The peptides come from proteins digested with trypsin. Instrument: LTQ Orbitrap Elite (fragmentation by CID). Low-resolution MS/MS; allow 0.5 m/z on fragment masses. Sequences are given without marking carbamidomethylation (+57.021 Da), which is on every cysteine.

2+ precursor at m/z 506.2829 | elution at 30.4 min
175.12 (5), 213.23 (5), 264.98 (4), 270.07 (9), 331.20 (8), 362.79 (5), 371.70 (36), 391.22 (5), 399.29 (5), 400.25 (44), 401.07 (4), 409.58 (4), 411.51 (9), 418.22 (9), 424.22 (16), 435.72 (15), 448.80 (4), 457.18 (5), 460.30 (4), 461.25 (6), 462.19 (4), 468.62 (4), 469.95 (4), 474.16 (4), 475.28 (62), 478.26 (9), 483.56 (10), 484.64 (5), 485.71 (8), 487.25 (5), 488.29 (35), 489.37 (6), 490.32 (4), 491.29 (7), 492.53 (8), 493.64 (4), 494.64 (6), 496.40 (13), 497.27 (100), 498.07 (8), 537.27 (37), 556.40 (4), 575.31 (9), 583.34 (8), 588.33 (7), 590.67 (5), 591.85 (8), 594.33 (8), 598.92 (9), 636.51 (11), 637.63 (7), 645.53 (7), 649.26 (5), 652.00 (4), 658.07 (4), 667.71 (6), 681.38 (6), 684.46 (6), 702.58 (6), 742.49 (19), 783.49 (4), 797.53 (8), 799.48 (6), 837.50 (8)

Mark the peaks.
y_1 at 175.12, y_3 at 331.20, y_4 at 418.22, y_5 at 475.28, y_6 at 588.33, y_8 at 742.49, y_8 2+ at 371.70, y_9 at 799.48, y_10 2+ at 435.72, b_2 at 213.23, b_3 at 270.07, b_5 at 424.22, b_6 at 537.27, b_7 at 594.33, b_8 at 681.38, b_10 at 837.50, y_5-H2O at 457.18, y_9 2+ or y_4-H2O at 400.25, precursor-H2O 2+ at 497.27

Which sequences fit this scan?
- (+27.99)-IAGPGLGSGVR - 0.90

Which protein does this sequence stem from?
Filamin-B (FLNB, O75369), residues 1426 to 1436.

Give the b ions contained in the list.
b2, b3, b5, b6, b7, b8 and b10.